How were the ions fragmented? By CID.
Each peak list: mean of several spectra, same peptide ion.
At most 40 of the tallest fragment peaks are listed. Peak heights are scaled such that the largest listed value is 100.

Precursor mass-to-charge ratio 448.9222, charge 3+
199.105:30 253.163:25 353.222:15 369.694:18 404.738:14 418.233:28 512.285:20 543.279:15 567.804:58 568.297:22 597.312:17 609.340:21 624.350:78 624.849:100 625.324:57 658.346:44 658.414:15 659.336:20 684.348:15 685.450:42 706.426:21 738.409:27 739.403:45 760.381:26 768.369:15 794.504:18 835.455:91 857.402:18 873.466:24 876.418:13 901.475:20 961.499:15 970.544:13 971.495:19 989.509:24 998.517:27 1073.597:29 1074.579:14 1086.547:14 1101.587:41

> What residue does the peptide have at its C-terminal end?
Lysine, K.

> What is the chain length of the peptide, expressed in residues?
Peptide length = 11 residues.

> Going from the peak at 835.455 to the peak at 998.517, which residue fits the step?
Observed difference: 163.062. Matching residue: tyrosine (Y). Residue mass: 163.063.

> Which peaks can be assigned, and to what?
m/z 768.369: y6
m/z 567.804: y9++ +LRP
m/z 624.350: y10++ +L
m/z 706.426: b6
m/z 835.455: b7 +E
m/z 418.233: b7++
m/z 998.517: b8 +Y
m/z 543.279: b9++ +S
m/z 568.297: y9++ 13C
m/z 624.849: y10++ 13C

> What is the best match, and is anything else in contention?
{"PLLRPEEYSLK": "near certain, 99%"}

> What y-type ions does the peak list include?
y6, y9 and y10.

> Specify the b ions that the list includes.
b6, b7, b8 and b9.

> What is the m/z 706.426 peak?
m/z 706.426 corresponds to b6, i.e. the first 6 residues (PLLRPE), charge 1+.